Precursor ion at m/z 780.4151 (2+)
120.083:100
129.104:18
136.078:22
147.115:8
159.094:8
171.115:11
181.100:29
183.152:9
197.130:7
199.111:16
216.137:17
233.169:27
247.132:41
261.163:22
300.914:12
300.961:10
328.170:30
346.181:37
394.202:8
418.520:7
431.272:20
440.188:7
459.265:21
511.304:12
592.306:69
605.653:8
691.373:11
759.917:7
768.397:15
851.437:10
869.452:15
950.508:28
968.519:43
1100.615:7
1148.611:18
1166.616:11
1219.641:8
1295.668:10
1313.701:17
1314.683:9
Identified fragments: {"247.132": "y2 +ID", "394.202": "y3 +F", "592.306": "y5 +PT", "691.373": "y6 +V", "216.137": "b2 +SK", "768.397": "b6", "869.452": "b7 +T", "968.519": "b8 +V", "1166.616": "b10 +PT", "1313.701": "b11 +F", "199.111": "b2-NH3", "851.437": "b7-H2O", "950.508": "b8-H2O", "1148.611": "b10-H2O", "1295.668": "b11-H2O", "197.130": "internal VP", "233.169": "internal FL-CO", "261.163": "internal FL", "328.170": "internal PTF-H2O", "346.181": "internal PTF", "440.188": "internal YEF", "459.265": "internal PTFI", "120.083": "imm(F)", "136.078": "imm(Y)"}
Leading candidate: SKYEFLTVPTFID [firm]
PTMs: none; Chemical formula: C75H110N14O22; Error: +15.2 ppm; Cleavages seen: 6 of 12; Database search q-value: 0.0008; Taxon: Brochothrix thermosphacta; Measured neutral mass: 1558.816 Da; Peptide ends: one end was not made by the enzyme

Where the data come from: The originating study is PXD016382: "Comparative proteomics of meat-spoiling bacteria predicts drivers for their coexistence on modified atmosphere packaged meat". Sample conditions: material: bacterial cells; medium: meat simulation medium; time: exponential growth phase. Peptides were generated by digestion with trypsin. Mass spectrometer Q Exactive HF-X, fragmentation HCD.